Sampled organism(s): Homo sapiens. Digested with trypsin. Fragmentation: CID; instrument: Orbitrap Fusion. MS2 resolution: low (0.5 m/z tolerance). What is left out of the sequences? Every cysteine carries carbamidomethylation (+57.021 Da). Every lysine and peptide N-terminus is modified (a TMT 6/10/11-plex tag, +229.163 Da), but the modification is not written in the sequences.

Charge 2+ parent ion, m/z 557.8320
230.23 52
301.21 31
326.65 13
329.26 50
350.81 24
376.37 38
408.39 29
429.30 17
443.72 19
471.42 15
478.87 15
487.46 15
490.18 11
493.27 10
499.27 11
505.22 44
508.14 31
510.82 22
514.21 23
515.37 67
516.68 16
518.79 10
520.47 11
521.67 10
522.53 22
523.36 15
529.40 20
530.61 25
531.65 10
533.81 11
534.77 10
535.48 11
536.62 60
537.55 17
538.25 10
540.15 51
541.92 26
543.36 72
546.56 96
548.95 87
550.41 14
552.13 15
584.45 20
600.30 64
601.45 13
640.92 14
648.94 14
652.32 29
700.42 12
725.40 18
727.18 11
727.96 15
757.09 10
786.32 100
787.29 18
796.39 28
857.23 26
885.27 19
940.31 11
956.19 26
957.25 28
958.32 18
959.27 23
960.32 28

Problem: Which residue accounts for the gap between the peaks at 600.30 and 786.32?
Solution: The gap comes to 186.02. The residue that fits is tryptophan (W), residue mass 186.08.

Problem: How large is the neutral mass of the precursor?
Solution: By the relation M = (m/z − 1.00728) × 2, M is 1113.649 Da.

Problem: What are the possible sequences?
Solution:
  VWPLASGR (prob. 98%)

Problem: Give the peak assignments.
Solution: 786.32: y7 | 548.95: p-H2O 2+ | 515.37: b2 | 600.30: y6 | 329.26: b1 | 301.21: a1 | 796.39: b5 | 584.45: a3 | 787.29: y7 iso1 | 725.40: b4 | 601.45: y6 iso1 | 940.31: b7

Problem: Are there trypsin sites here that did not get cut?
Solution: No.

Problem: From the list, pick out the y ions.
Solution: y6 and y7.

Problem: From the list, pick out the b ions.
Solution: b1, b2, b4, b5 and b7.

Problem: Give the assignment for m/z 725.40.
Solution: m/z 725.40 corresponds to b4, i.e. the first 4 residues (VWPL), charge 1+.